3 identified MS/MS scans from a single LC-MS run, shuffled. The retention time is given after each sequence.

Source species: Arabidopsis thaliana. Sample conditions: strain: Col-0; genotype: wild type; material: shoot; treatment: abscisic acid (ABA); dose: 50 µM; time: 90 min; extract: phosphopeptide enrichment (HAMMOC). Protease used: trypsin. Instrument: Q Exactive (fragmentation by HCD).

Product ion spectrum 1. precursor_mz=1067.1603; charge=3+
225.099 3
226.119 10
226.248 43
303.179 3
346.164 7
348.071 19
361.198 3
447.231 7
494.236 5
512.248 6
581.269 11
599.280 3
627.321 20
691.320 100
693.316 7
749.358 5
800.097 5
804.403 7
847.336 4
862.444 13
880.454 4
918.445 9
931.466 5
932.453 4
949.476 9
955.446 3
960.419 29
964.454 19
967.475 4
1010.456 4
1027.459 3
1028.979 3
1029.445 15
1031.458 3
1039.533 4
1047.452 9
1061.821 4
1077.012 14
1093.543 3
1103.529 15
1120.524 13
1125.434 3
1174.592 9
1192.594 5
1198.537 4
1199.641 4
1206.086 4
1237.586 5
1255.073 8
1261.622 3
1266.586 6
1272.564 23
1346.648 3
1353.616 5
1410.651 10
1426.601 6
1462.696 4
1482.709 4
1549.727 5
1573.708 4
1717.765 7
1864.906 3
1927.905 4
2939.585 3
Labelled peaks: 225.10: b2 | 226.12: internal-PQ | 303.18: y2 | 346.16: y6^2 | 447.23: y4 | 494.24: b5-18 | 512.25: b5 | 581.27: b6-98 | 627.32: y6-64 | 691.32: y6 | 749.36: b8-98 | 804.40: y7 | 847.34: b8 | 862.44: b9-98 | 918.45: y8 | 932.45: y18-64^2 | 949.48: b10-98 | 955.45: y18-18^2 | 960.42: b9 | 964.45: y18^2 | 1029.45: b10-18 | 1039.53: y10-64 | 1047.45: b10 | 1077.01: y20^2 | 1103.53: y10 | 1120.52: y21^2 | 1174.59: b12-98 | 1198.54: b23^2 | 1206.09: b24-98^2 | 1255.07: b24^2 | 1266.59: y11 | 1272.56: b12 | 1346.65: y13-64 | 1353.62: y12 | 1410.65: y13 | 1482.71: b14 | 1573.71: y14 | 1717.77: y16 | 1927.91: y18
Candidate: HSSSIS[+79.9663]PALSPQPLGSYGSYGQNIPM[+15.9949]GSQR
Match confidence: secure
RT: 87.4 min

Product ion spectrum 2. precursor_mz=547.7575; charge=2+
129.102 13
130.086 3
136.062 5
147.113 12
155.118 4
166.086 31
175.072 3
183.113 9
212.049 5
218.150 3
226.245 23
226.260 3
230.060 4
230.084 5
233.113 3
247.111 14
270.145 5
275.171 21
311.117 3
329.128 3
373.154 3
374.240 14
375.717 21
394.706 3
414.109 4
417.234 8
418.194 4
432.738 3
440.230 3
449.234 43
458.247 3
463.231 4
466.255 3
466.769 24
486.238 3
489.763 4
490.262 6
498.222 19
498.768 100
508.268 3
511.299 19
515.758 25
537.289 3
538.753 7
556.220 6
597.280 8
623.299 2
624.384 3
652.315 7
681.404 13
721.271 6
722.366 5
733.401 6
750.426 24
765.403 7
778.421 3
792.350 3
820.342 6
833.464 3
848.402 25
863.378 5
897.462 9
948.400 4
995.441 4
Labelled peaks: 129.10: y1-18 | 130.09: y1-17 | 147.11: y1 | 183.11: b2-64 | 218.15: y2 | 247.11: b2 | 275.17: y3 | 373.15: b4-98 | 374.24: y4 | 375.72: y8-98^2 | 414.11: b3 | 449.23: y9-98^2 | 486.24: b5-98 | 498.22: y9^2 | 498.77: parent-98^2 | 511.30: y5 | 515.76: parent-64^2 | 538.75: parent-18^2 | 623.30: b6-98 | 624.38: y6 | 681.40: y7 | 721.27: b6 | 722.37: b7-98 | 750.43: y8-98 | 792.35: a7 | 820.34: b7 | 848.40: y8 | 897.46: y9-98 | 948.40: b9 | 995.44: y9
Candidate: VM[+15.9949]S[+79.9663]GIHVGAK
Match confidence: secure
RT: 26.2 min

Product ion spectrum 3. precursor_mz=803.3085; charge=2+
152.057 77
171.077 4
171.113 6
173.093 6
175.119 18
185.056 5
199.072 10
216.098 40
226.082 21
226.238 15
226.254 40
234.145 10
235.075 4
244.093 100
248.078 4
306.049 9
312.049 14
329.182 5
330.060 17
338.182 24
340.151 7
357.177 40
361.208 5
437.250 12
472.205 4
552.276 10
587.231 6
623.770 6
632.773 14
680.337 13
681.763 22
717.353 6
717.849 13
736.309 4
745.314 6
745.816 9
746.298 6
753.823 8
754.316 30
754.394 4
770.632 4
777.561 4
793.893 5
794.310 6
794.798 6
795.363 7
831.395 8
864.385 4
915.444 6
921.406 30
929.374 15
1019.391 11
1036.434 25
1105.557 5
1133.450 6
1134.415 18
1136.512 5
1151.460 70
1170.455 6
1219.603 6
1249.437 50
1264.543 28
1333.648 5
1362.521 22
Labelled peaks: 175.12: y1 | 216.10: a2 | 226.08: b2-18 | 244.09: b2 | 329.18: a3 | 338.18: y2 | 340.15: b3-17 | 357.18: b3 | 437.25: y3 | 472.21: b4 | 552.28: y4 | 587.23: b5 | 632.77: y11-98^2 | 680.34: y5 | 681.76: y11^2 | 754.32: parent-98^2 | 794.80: parent-17^2 | 795.36: y6 | 864.39: y7-98 | 921.41: y8-98 | 1019.39: y8 | 1036.43: y9-98 | 1134.42: y9 | 1151.46: y10-98 | 1170.46: b11-98 | 1249.44: y10 | 1264.54: y11-98 | 1362.52: y11
Candidate: NEIDDGS[+79.9663]DQDVYR
Match confidence: secure
RT: 40.4 min